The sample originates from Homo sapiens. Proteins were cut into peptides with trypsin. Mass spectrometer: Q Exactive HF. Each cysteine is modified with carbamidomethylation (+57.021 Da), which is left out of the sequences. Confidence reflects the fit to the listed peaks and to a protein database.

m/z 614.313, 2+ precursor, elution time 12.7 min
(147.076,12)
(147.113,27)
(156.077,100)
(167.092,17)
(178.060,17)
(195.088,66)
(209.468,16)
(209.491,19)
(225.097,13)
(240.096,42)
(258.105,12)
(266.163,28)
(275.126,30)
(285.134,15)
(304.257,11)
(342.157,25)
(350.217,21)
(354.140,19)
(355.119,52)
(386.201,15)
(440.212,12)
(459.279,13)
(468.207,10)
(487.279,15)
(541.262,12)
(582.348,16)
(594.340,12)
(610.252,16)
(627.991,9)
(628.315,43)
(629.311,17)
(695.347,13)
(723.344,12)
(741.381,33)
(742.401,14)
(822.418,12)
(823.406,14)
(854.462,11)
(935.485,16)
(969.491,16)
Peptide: GHFHMIVIHH (confidence 99%)
Matched intensity: 39%
Cleavages seen: 7 of 9
Protein's organism: Homo sapiens
Specificity: one end was not made by the enzyme
Marked peaks: 156.077 (y1), 167.092 (a2), 195.088 (b2), 275.126 (y2-H2O), 342.157 (b3), 350.217 (int. VIH), 487.279 (y4-H2O), 610.252 (b5), 695.347 (a6), 723.344 (b6), 822.418 (b7), 935.485 (b8)